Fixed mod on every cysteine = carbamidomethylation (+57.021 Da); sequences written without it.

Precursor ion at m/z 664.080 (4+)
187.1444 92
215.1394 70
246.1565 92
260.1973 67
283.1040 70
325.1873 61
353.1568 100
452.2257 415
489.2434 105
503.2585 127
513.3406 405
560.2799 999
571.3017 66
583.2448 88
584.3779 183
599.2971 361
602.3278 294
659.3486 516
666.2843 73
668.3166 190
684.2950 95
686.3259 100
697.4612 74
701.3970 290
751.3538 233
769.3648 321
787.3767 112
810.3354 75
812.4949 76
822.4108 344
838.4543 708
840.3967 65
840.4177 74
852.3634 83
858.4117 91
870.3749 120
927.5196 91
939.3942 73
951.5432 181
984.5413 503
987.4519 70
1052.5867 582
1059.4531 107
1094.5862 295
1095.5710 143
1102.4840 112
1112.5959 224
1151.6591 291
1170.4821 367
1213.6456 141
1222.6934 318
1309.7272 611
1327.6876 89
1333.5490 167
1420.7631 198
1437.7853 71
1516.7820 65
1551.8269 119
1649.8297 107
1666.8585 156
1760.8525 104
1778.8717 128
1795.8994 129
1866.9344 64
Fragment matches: y4+ at 489.2434, y5+ at 602.3278, y6+ at 701.3970, y7+ at 838.4543, y8+ at 951.5432, y9+ at 1052.5867, y10+ at 1151.6591, y11+ at 1222.6934, y12+ at 1309.7272, y13+ at 1437.7853, y14+ at 1551.8269, y15+ at 1666.8585, y16+ at 1795.8994, y17+ at 1866.9344, b3+ at 353.1568, b4+ at 452.2257, b5+ at 599.2971, b6+ at 686.3259, b7+ at 787.3767, b8+ at 858.4117, b9+ at 987.4519, b10+ at 1102.4840, y13-NH3+ at 1420.7631, y15-NH3+ at 1649.8297, y16-NH3+ at 1778.8717, b6-H2O+ at 668.3166, b7-H2O+ at 769.3648, b8-H2O+ at 840.3967, a5+ at 571.3017, TI-CO internal at 187.1444, TI internal at 215.1394
ID: HSQVFSTAEDNQSAVTIHVIQGER (55%) or HSQVFSTAEDNQSAVTIHVLQGER (45%)
Measured neutral mass: 2652.291 Da

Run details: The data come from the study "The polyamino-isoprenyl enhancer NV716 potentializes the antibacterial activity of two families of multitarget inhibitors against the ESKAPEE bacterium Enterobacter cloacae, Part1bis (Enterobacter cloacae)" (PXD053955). The sample was sourced from Enterobacter cloacae. Sample conditions: strain: ATCC 23355; material: cell lysate; extract: streptavidin enrichment of click-labelled proteins. Digestion was done with trypsin. Data acquired on Q Exactive Plus. Where isotope peaks gave a fragment's charge, it was converted to its singly charged m/z.